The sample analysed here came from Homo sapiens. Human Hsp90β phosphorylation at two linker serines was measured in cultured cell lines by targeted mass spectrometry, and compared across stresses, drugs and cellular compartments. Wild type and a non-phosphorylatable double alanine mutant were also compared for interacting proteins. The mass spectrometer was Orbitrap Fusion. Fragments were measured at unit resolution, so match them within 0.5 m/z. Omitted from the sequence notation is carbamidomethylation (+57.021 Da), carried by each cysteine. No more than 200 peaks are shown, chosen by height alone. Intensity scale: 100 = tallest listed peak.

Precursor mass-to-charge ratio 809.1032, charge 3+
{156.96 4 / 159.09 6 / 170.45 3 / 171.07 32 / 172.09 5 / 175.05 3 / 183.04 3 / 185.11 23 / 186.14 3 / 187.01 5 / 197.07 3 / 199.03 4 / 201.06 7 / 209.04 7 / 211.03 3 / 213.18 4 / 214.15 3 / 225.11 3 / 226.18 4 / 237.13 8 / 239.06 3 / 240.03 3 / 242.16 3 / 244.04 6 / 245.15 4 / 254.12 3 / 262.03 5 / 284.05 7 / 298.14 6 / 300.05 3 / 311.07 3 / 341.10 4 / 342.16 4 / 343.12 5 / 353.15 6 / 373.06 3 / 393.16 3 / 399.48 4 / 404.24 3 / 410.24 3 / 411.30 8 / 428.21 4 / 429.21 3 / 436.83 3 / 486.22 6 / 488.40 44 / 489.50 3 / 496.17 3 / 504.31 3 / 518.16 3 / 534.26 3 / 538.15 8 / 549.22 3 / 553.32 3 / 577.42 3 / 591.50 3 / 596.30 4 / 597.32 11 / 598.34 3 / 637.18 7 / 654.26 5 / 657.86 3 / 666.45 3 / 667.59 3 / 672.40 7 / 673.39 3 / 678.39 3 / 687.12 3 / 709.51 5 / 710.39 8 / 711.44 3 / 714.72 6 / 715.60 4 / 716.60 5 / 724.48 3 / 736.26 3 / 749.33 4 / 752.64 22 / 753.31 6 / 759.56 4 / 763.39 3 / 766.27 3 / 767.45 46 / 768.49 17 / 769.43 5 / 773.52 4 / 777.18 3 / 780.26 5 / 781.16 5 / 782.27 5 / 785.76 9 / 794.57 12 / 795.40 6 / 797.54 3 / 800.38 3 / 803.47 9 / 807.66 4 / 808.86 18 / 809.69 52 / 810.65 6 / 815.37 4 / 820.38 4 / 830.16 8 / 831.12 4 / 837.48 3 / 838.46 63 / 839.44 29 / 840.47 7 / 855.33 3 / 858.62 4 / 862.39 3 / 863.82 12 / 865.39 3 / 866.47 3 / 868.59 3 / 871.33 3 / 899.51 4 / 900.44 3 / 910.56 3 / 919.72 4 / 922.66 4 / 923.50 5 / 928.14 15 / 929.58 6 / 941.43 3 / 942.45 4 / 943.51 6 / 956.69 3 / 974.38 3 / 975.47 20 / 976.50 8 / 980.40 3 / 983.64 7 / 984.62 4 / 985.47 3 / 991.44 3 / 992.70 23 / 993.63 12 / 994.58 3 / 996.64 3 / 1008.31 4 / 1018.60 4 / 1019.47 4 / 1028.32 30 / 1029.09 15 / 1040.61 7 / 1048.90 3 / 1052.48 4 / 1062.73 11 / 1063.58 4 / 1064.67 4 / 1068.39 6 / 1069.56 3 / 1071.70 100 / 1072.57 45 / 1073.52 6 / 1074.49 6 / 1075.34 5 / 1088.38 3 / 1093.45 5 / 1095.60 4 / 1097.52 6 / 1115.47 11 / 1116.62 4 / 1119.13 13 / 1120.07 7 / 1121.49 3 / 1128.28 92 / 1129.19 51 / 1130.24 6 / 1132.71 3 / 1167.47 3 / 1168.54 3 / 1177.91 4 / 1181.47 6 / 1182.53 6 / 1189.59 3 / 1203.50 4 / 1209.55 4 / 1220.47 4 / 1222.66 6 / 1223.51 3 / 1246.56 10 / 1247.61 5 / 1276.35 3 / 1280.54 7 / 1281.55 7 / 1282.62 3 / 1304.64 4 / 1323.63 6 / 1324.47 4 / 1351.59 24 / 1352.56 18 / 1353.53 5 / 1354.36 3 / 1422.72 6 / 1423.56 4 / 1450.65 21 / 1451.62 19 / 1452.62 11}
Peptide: AVLSAEQLR[+10.0083]DEEVHAGLGELLR[+10.0083] (firm)
Error: +0.1 ppm | Share of listed intensity explained: 46% | Protein: Serpin H1 (SERPINH1, P50454) | Location: 95-116 | Taxon: Homo sapiens
Identified fragments: [(171.07, "b2+"), (185.11, "y1+"), (298.14, "y2+"), (411.30, "y3+"), (488.40, "y9++"), (597.32, "y5+"), (598.34, "y5+ isotope"), (710.39, "y6+"), (711.44, "y6+ isotope"), (752.64, "y20+++"), (767.45, "y7+"), (768.49, "y7+ isotope"), (794.57, "b14++"), (830.16, "b15++"), (838.46, "y8+"), (839.44, "y8+ isotope"), (863.82, "y15++"), (928.14, "y16++"), (975.47, "y9+"), (976.50, "y9+ isotope"), (992.70, "y17++"), (1028.32, "y18++"), (1062.73, "y19-H2O++"), (1071.70, "y19++"), (1093.45, "b10+"), (1119.13, "y20-H2O++"), (1128.28, "y20++"), (1222.66, "b11+"), (1223.51, "b11+ isotope"), (1351.59, "b12+"), (1352.56, "b12+ isotope"), (1450.65, "b13+"), (1451.62, "b13+ isotope")]